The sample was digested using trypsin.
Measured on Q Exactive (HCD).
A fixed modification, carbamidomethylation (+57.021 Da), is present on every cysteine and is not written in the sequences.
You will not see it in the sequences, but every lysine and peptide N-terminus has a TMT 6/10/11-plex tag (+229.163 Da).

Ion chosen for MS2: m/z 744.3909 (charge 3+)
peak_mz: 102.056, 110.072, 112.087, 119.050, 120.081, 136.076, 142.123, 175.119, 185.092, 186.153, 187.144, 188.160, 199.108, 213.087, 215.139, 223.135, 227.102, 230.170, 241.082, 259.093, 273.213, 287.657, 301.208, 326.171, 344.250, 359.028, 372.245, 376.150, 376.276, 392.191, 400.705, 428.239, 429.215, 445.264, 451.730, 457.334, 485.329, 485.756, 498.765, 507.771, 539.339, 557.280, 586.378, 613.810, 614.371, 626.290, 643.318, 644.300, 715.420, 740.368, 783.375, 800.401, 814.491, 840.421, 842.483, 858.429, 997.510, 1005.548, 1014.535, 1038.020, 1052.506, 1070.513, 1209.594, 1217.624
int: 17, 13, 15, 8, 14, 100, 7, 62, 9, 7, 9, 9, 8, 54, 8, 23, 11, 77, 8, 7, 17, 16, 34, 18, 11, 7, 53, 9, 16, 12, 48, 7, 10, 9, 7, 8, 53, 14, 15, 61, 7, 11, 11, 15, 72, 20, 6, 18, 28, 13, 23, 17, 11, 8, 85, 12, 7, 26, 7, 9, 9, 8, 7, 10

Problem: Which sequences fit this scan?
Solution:
* AALEEVYPDLTPEENRR, 99%

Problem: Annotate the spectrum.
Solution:
* 102.06 = immonium E
* 112.09 = immonium R-NH3
* 136.08 = immonium Y
* 175.12 = y1+
* 185.09 = PD-CO internal
* 187.14 = LT-CO internal
* 199.11 = TP internal
* 213.09 = PD internal
* 215.14 = LT internal
* 223.14 = y3++
* 227.10 = PE internal
* 230.17 = cleaved tag
* 241.08 = EE-H2O internal
* 259.09 = EE internal
* 273.21 = a1+
* 287.66 = y4++
* 301.21 = b1+
* 326.17 = PDL internal
* 344.25 = a2+
* 372.25 = b2+
* 376.15 = YPD internal
* 392.19 = y6-NH3++
* 400.71 = y6++
* 428.24 = y3-NH3+
* 445.26 = y3+
* 457.33 = a3+
* 485.33 = b3+
* 498.77 = y8-H2O++
* 507.77 = y8++
* 557.28 = y4-NH3+
* 586.38 = a4+
* 613.81 = y10++
* 614.37 = b4+
* 626.29 = PEENR internal
* 783.38 = y6-NH3+
* 800.40 = y6+
* 814.49 = a6+
* 842.48 = b6+
* 997.51 = y8-NH3+
* 1005.55 = b7+
* 1014.54 = y8+
* 1209.59 = y10-NH3+
* 1217.62 = b9+

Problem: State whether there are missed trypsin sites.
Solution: The count is 1, after R16.

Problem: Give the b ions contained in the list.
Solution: b1, b2, b3, b4, b6, b7 and b9.